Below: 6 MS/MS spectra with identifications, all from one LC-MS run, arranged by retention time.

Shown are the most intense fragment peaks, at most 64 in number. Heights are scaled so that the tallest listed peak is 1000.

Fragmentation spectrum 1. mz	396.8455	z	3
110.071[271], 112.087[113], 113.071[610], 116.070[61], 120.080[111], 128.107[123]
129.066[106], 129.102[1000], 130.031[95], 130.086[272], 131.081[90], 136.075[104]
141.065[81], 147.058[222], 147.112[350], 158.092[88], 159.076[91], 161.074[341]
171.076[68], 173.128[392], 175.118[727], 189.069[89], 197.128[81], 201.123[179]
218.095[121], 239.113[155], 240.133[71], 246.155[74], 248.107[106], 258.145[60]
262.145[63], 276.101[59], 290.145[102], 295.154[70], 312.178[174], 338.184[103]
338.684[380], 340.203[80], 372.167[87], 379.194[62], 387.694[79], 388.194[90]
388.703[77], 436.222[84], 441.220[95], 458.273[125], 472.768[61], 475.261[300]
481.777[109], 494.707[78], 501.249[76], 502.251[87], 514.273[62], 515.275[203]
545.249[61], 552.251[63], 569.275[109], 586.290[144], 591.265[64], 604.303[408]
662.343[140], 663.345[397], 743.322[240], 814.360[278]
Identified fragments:
mz,ion
175.118,y1
312.178,y2
441.220,y3
569.275,y4
743.322,y5
372.167,y5^2+
814.360,y6
494.707,y7^2+
201.123,b2
158.092,y1-17
295.154,y2-17
552.251,y4-17
173.128,a2
110.071,H immonium
112.087,R-17 immonium
Shortlist: {"VTC[+71.0371]AC[+71.0371]QEHR": "probable"}
From protein: Ras-related protein Rab-34 (RAB34, Q9BZG1)
Taxon: Homo sapiens
Precursor neutral mass: 1187.515 Da

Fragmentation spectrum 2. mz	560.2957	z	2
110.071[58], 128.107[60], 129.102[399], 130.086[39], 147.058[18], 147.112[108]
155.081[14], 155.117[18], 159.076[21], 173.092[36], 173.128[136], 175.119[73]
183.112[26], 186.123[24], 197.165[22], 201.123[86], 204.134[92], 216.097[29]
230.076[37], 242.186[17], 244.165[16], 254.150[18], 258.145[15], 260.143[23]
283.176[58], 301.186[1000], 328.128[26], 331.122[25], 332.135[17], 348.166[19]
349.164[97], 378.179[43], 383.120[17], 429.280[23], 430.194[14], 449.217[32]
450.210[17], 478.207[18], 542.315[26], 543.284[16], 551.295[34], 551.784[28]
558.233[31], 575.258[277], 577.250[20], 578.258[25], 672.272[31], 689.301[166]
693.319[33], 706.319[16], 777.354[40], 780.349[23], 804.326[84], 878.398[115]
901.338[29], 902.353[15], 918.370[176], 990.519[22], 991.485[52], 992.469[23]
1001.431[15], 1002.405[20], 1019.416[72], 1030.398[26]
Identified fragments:
mz,ion
147.112,y1
204.134,y2
378.179,y3
449.217,y4
578.258,y5
706.319,y6
777.354,y7
878.398,y8
991.485,y9
242.186,b2
129.102,y1-18
130.086,y1-17
186.123,y2-18
551.784,p-17^2+
Shortlist: {"KLTAQEAC[+71.0371]GK": "probable"}
From protein: Chromodomain Y-like protein (CDYL, Q9Y232)
Taxon: Homo sapiens
Precursor neutral mass: 1118.577 Da

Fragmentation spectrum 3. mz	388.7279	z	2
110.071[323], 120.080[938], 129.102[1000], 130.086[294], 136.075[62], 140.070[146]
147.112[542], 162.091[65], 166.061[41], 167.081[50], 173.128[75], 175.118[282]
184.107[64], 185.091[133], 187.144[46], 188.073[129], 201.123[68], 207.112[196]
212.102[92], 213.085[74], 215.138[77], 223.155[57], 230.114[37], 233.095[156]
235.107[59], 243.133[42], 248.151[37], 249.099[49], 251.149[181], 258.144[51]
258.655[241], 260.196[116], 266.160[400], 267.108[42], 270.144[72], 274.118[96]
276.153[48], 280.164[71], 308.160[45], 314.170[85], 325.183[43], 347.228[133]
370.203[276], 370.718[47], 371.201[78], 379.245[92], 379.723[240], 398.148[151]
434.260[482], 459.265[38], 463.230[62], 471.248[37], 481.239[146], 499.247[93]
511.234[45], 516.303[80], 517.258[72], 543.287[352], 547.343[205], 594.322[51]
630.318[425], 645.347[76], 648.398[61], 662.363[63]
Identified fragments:
mz,ion
147.112,y1
260.196,y2
347.228,y3
434.260,y4
547.343,y5
230.114,b2
517.258,b5
129.102,y1-18
130.086,y1-17
212.102,b2-18
213.085,b2-17
325.183,b3-18
499.247,b5-18
379.723,p-18^2+
Shortlist: {"QTLSSLK": "confident"}
Modifications: none
Chemical formula: C33H61N9O12
From protein: N-acylneuraminate cytidylyltransferase (CMAS, Q8NFW8)
Taxon: Homo sapiens
Precursor neutral mass: 775.441 Da
Order not shown by the fragments: Q1-T2

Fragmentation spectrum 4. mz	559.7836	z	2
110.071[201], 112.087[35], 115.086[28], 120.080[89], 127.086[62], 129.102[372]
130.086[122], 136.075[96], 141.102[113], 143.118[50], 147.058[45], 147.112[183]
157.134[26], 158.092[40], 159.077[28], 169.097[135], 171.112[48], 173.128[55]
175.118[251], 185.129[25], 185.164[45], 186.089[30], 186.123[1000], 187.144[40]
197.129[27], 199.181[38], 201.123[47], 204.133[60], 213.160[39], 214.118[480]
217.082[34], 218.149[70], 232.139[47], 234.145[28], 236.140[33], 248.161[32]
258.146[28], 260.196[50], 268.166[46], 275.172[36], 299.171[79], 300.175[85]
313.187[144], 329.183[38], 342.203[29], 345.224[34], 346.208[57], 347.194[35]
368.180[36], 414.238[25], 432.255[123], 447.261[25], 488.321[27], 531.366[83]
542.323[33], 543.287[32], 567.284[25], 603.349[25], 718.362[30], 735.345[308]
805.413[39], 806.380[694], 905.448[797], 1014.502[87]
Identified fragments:
mz,ion
175.118,y1
232.139,y2
345.224,y3
432.255,y4
735.345,y6
368.180,y6^2+
806.380,y7
905.448,y8
214.118,b2
313.187,b3
158.092,y1-17
543.287,y5-18
186.123,a2
143.118,int VA-28
171.112,int VA
173.128,int SI-28
201.123,int SI
217.082,int ES
258.146,int SIG
112.087,R-17 immonium
Shortlist: {"NVVAC[+71.0371]ESIGR": "probable"}
From protein: Large ribosomal subunit protein uL18m (MRPL18, Q9H0U6)
Taxon: Homo sapiens
Precursor neutral mass: 1117.553 Da

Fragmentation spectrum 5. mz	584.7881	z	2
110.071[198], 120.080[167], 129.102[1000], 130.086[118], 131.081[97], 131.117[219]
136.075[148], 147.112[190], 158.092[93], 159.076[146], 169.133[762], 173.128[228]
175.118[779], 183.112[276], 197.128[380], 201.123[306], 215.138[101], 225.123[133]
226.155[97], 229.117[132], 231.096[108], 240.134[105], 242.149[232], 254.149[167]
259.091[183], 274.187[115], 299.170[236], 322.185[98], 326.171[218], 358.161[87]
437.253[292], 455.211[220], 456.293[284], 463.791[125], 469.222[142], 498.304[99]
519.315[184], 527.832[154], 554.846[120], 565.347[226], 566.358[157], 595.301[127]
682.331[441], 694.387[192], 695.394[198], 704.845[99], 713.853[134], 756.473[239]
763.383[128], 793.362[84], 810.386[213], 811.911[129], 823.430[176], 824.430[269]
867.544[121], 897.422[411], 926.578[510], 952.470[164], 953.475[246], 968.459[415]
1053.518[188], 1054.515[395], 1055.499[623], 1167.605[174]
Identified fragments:
mz,ion
175.118,y1
322.185,y2
595.301,y4
682.331,y5
810.386,y6
897.422,y7
968.459,y8
1055.499,y9
201.123,b2
158.092,y1-17
793.362,y6-17
183.112,b2-18
254.149,b3-18
173.128,a2
120.080,F immonium
Shortlist: {"LSASQSC[+71.0371]VFR": "probable"}
From protein: DNA excision repair protein ERCC-6 (ERCC6, Q03468)
Taxon: Homo sapiens
Precursor neutral mass: 1167.562 Da
Probable co-eluting peptide: KPVEELTEEEKYVR, 3+, precursor 583.64. Ions: b2 226.155, y2 274.187, y3 437.253, y4 565.347, y5 694.387, y6 823.430, y7 952.470, y8 1053.518

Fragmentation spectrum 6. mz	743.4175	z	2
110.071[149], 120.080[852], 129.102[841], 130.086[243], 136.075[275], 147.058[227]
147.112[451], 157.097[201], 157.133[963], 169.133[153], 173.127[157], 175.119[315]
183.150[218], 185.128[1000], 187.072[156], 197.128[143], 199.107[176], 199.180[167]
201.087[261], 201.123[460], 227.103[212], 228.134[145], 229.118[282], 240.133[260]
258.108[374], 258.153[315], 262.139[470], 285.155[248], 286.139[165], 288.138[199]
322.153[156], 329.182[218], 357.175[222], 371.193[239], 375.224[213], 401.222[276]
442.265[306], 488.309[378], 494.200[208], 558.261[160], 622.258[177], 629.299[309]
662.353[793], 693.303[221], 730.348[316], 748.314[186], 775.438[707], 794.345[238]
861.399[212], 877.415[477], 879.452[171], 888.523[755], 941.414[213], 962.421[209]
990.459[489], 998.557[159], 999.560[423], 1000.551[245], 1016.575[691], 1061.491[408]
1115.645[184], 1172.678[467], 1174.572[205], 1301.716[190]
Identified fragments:
mz,ion
147.112,y1
262.139,y2
375.224,y3
488.309,y4
662.353,y5
775.438,y6
888.523,y7
1016.575,y8
1115.645,y9
1172.678,y10
1301.716,y11
185.128,b2
371.193,b4
129.102,y1-18
130.086,y1-17
998.557,y8-18
999.560,y8-17
157.133,a2
258.108,int AEG
285.155,int GVQ
286.139,int EGV
357.175,int AEGV
401.222,int LLC[+71.0371]
Shortlist: {"LAEGVQLLC[+71.0371]LIDK": "probable"}
From protein: WD repeat-containing protein 11 (WDR11, Q9BZH6)
Taxon: Homo sapiens
Precursor neutral mass: 1484.820 Da

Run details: Sample organism: Homo sapiens. The study looks for interaction partners that may mediate oncogenesis driven by the FGFR3-TACC3 fusion in lung cancer. FLAG immunoprecipitates from A549 cells expressing FGFR3 or one of two FGFR3-TACC3 fusion variants (FTS, FTL) were analysed by label-free quantitative proteomics. Conditions of this sample: strain: A549; material: cell lysate immunoprecipitate; genotype: FGFR3 overexpression; extract: anti-FLAG immunoprecipitation. enzyme=trypsin. Instrument: Orbitrap Exploris 480 (fragmentation by HCD).